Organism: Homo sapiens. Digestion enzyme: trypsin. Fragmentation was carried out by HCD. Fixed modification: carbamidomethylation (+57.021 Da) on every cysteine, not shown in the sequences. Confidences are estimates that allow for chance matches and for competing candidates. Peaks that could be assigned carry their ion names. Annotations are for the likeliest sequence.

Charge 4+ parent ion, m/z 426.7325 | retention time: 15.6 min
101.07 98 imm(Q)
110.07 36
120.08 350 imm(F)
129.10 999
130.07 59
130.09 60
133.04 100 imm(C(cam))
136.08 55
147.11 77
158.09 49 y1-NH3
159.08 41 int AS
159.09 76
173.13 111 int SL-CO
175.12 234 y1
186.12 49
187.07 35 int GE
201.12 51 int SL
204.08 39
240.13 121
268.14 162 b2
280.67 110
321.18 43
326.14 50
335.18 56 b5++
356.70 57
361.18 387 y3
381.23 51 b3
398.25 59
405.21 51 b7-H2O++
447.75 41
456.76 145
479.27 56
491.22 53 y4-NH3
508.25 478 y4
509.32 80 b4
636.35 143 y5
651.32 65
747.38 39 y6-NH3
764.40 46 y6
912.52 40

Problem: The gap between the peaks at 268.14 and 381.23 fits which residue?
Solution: They sit 113.09 apart, and that matches leucine or isoleucine (L/I) (residue mass 113.08).

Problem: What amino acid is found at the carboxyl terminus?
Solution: Arginine, written R.

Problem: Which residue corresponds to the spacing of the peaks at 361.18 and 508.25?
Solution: Observed 147.07, residue mass 147.07, matched to phenylalanine (F).

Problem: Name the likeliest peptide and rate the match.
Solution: (-17.03)-QRLKCASLQKFGER (prob. 0.99)